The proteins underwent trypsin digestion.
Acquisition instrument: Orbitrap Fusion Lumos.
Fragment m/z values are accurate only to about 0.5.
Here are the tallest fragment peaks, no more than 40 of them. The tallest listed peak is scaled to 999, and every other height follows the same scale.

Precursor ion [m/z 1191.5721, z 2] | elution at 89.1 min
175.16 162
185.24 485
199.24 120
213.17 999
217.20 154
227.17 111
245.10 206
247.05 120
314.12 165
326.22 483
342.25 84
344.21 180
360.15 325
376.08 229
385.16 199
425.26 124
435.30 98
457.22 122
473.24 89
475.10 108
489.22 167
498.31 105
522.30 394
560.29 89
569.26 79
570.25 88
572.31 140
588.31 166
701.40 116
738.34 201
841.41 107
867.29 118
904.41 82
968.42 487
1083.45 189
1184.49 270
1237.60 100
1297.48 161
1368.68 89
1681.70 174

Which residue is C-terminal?
Arginine (R).

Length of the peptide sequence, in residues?
Residues: 21.

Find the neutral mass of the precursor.
Subtract 1.00728 from the m/z and multiply the result by 2: 2381.130 Da.

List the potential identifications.
VIIMDEPTDALTDTETDSLFR
Confidence in the match: 0.99

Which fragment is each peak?
175.16 = y1 | 185.24 = a2 | 213.17 = b2 | 326.22 = b3 | 435.30 = y3 | 457.22 = b4 | 522.30 = y4 | 572.31 = b5 | 701.40 = b6 | 738.34 = y6 | 841.41 = y15^2 | 867.29 = y7 | 968.42 = y8 | 1083.45 = y9 | 1184.49 = y10 | 1297.48 = y11 | 1368.68 = y12 | 1681.70 = y15

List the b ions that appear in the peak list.
b2, b3, b4, b5 and b6.

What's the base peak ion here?
m/z: 213.17 | Ion: b2 | Description: the first 2 residues (VI), charge 1+

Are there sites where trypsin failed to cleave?
Missed sites: 0.